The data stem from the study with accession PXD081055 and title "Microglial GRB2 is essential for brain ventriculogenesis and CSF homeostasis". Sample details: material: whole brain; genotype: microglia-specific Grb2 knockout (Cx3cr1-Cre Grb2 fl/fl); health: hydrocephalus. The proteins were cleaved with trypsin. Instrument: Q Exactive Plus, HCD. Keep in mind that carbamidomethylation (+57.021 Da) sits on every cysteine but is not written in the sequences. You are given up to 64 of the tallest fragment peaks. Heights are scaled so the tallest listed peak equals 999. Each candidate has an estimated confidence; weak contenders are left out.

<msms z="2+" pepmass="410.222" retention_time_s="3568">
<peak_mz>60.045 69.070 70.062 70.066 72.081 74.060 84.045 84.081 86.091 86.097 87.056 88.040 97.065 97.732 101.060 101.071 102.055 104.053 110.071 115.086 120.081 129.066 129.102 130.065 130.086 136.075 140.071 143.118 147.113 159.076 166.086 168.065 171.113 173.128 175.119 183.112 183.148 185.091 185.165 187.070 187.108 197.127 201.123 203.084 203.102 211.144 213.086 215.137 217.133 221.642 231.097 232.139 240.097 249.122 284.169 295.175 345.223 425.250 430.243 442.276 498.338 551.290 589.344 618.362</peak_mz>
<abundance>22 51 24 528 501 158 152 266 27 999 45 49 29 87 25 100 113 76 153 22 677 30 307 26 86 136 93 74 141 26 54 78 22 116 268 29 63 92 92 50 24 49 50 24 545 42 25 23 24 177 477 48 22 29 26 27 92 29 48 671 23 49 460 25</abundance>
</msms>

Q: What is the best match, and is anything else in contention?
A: TEFPLGR, very strong

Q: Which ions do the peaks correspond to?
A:
175.119  y1
232.139  y2
345.223  y3
442.276  y4
221.642  y4 2+
589.344  y5
295.175  y5 2+
231.097  b2
425.250  y4-NH3
213.086  b2-H2O
74.060  a1
203.102  a2
143.118  internal LG-CO
171.113  internal LG
183.148  internal PL-CO
211.144  internal PL
70.066  Imm-P
84.045  Imm-E-H2O
86.097  Imm-L/I
102.055  Imm-E
120.081  Imm-F

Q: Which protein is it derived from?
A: Matrilin-4 (Matn4, O89029), residues 438 to 444.